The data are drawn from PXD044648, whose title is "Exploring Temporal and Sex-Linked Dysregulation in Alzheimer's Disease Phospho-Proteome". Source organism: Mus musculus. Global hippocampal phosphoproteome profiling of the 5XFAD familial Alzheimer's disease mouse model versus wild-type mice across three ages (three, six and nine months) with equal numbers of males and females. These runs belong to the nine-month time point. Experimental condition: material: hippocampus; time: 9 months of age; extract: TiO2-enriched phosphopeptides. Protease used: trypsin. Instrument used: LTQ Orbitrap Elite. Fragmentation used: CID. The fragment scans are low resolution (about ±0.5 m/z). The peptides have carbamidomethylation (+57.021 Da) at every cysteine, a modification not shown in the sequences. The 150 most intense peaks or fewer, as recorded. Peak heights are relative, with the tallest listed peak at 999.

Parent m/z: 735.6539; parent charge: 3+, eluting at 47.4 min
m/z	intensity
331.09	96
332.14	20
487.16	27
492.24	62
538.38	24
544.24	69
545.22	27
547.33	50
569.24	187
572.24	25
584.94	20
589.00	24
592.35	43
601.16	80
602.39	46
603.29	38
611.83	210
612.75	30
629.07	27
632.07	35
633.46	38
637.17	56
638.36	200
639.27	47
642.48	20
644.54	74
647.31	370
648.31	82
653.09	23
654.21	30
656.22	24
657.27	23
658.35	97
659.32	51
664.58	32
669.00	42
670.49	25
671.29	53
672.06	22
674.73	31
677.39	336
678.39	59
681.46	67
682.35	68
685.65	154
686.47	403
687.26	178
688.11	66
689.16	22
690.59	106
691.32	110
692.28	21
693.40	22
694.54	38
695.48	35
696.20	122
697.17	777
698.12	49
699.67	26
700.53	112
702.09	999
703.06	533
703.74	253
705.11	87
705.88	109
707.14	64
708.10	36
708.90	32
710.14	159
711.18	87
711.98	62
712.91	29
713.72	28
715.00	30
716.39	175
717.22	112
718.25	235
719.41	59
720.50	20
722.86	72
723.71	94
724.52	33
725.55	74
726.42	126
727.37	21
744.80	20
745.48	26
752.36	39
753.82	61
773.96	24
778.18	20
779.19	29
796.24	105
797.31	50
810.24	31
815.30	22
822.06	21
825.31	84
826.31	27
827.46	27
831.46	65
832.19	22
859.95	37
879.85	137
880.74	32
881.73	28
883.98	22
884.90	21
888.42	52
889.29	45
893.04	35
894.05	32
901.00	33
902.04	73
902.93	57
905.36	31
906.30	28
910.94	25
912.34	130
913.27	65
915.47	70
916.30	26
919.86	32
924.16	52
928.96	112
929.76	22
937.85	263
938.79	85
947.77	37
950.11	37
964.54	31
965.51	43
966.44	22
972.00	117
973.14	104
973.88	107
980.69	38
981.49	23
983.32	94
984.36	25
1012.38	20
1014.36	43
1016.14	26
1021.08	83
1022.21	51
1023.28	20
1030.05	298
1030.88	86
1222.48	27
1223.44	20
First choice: NHPGSDTSPEAEASS(+79.97)GGGGVALK
Confidence: 0.85
Other candidates: NHPGSDTSPEAEAS(+79.97)SGGGGVALK 0.15
Share of listed intensity explained: 20%
Backbone bonds with an ion: 8 of 22
Organism: Mus musculus
Order not fixed by the main ion series: N1-S8, P9-E12, G17-V20, A21-L22
Identified fragments under the best match: 331.09 = y(3) or b(3)-H2O | 601.16 = y(7) | 611.83 = b(12)^2+ | 638.36 = b(13)-H2O^2+ | 647.31 = b(13)^2+ | 658.35 = y(8) | 659.32 = y(8) iso1 | 796.24 = b(8) | 797.31 = b(8) iso1 | 825.31 = y(9) | 826.31 = y(9) iso1 | 912.34 = y(10) | 913.27 = y(10) iso1 | 928.96 = y(20)^2+ or b(20)-H2O^2+ | 937.85 = b(20)^2+ | 983.32 = y(11) | 984.36 = y(11) iso1 | 1021.08 = b(22)-H2O^2+ | 1030.05 = b(22)^2+ | 1222.48 = b(12) | 1223.44 = b(12) iso1